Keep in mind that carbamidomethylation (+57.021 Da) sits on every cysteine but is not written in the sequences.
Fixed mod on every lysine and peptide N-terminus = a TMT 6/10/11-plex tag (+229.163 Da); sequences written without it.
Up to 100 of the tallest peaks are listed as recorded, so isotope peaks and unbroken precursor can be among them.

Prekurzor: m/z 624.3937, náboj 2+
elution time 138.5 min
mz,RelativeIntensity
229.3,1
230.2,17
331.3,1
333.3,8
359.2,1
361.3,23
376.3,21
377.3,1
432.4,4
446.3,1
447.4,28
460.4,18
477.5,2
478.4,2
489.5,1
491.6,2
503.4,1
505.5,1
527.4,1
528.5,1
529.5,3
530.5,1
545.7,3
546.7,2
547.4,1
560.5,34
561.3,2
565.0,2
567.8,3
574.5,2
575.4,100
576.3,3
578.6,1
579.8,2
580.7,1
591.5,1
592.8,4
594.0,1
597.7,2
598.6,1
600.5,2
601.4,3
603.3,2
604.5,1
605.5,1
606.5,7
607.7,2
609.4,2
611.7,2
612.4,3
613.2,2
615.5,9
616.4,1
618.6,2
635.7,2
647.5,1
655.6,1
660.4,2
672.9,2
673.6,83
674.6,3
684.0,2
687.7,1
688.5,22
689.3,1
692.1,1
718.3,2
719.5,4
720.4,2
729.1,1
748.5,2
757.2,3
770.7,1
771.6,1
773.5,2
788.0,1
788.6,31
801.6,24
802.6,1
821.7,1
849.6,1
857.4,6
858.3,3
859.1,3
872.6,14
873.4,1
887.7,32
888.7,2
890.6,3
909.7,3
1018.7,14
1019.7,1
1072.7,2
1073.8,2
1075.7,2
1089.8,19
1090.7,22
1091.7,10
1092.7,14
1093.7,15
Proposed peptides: {"MVDILAK": "99%"}
Modified residues: only the fixed ones
Precursor mass error: +0.3 ppm
Cleavages seen: 6 of 6
Source protein: Kelch-like protein 7 (KLHL7, Q8IXQ5)
Protein's organism: Homo sapiens
Peak identities: 333.3 -> a1; 361.3 -> b1; 376.3 -> y1; 377.3 -> y1 iso1; 432.4 -> a2; 447.4 -> y2; 460.4 -> b2; 560.5 -> y3; 575.4 -> b3; 576.3 -> b3 iso1; 615.5 -> precursor-H2O^2+; 673.6 -> y4; 674.6 -> y4 iso1; 688.5 -> b4; 689.3 -> b4 iso1; 788.6 -> y5; 801.6 -> b5; 802.6 -> b5 iso1; 872.6 -> b6; 873.4 -> b6 iso1; 887.7 -> y6; 888.7 -> y6 iso1

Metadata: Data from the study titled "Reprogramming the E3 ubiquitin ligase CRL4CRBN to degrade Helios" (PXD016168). The sample comes from Homo sapiens. Sample details: run type: fraction series; strain: Jurkat; material: cells; health: T-cell acute lymphoblastic leukemia cell line; time: 4 hours; tmt channels: vehicle (DMSO) x3, ALV1 1 µM, ALV2 1 µM; fraction: 20. Enzyme used for proteolysis: trypsin. Spectra were acquired by CID fragmentation; the instrument was Orbitrap Fusion Lumos. Fragment tolerance: 0.5 m/z.